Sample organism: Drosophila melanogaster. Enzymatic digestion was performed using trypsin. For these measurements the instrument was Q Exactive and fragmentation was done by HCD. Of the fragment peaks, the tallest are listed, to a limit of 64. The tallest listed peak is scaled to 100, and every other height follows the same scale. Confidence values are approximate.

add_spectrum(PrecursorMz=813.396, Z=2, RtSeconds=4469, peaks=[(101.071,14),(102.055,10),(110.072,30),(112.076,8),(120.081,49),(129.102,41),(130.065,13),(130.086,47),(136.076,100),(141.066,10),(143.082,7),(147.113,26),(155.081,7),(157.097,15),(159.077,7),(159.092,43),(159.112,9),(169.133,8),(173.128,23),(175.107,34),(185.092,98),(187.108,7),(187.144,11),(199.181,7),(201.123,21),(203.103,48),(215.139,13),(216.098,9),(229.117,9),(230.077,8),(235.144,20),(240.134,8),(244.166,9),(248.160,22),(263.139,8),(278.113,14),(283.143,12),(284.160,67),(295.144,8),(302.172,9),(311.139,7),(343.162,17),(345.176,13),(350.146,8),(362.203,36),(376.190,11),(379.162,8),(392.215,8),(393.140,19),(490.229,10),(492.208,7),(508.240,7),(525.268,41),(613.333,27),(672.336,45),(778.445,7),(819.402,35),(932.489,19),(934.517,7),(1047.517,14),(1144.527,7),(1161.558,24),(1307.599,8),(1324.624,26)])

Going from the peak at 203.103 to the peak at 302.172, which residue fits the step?
The difference is 99.069, which corresponds to valine (V), residue mass 99.068.

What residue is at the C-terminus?
K, that is, lysine.

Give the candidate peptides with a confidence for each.
1. TTVYNDLFFYNTK	99%

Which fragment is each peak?
147.113: y1 +K, 248.160: y2 +T, 362.203: y3 +N, 525.268: y4 +Y, 672.336: y5 +F, 819.402: y6 +F, 932.489: y7 +L, 1047.517: y8 +D, 1161.558: y9 +N, 1324.624: y10 +Y, 203.103: b2 +TT, 302.172: b3 +V, 129.102: y1-H2O, 130.086: y1-NH3, 345.176: y3-NH3, 508.240: y4-NH3, 1144.527: y9-NH3, 1307.599: y10-NH3, 185.092: b2-H2O, 284.160: b3-H2O, 175.107: a2, 173.128: internal TV-CO, 201.123: internal TV, 216.098: internal NT, 229.117: internal DL, 230.077: internal ND, 235.144: internal VY-CO, 263.139: internal VY, 278.113: internal YN, 283.143: internal FY-CO, 295.144: internal FF, 311.139: internal FY, 343.162: internal NDL, 376.190: internal DLF, 379.162: internal YNT, 393.140: internal YND, 490.229: internal NDLF, 492.208: internal VYND, 120.081: Imm-F, 136.076: Imm-Y

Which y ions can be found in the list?
y1, y2, y3, y4, y5, y6, y7, y8, y9 and y10.

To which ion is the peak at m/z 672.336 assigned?
For m/z 672.336, the assignment is y5: the last 5 residues (FYNTK), charge 1+.